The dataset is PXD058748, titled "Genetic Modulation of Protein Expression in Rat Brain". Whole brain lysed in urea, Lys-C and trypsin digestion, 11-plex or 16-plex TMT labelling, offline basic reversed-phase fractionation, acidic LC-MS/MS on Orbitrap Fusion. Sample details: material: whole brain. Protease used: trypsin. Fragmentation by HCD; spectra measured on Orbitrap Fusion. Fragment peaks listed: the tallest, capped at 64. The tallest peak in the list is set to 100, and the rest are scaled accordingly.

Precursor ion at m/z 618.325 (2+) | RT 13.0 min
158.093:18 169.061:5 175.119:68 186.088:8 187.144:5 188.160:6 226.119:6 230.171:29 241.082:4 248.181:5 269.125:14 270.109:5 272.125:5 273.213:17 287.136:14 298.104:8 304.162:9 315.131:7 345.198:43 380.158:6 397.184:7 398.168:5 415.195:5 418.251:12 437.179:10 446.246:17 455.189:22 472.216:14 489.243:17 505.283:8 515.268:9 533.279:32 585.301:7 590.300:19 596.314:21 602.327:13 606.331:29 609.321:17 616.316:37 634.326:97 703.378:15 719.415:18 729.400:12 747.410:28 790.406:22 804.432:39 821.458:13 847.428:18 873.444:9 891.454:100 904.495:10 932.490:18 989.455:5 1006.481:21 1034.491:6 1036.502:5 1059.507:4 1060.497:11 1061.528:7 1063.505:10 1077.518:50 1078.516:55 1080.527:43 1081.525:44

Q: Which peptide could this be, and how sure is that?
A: (tmt)-DTSTIGQER
Reliability: 0.99

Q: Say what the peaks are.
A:
175.119,y1
304.162,y2
489.243,y4
602.327,y5
703.378,y6
790.406,y7
891.454,y8
345.198,b1
446.246,b2
533.279,b3
634.326,b4
747.410,b5
804.432,b6
932.490,b7
1061.528,b8
158.093,y1-17
287.136,y2-17
415.195,y3-17
472.216,y4-17
585.301,y5-17
873.444,y8-18
515.268,b3-18
616.316,b4-18
729.400,b5-18
418.251,a2
505.283,a3
606.331,a4
719.415,a5
904.495,a7
609.321,precursor-18^2
186.088,internal GQ
315.131,internal GQE
230.171,tag ion

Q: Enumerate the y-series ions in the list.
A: y1, y2, y4, y5, y6, y7 and y8.

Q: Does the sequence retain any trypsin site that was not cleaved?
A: The peptide contains none.

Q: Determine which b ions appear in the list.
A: b1, b2, b3, b4, b5, b6, b7 and b8.

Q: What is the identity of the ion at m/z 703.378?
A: The m/z 703.378 peak is y6, meaning the last 6 residues (TIGQER), charge 1+.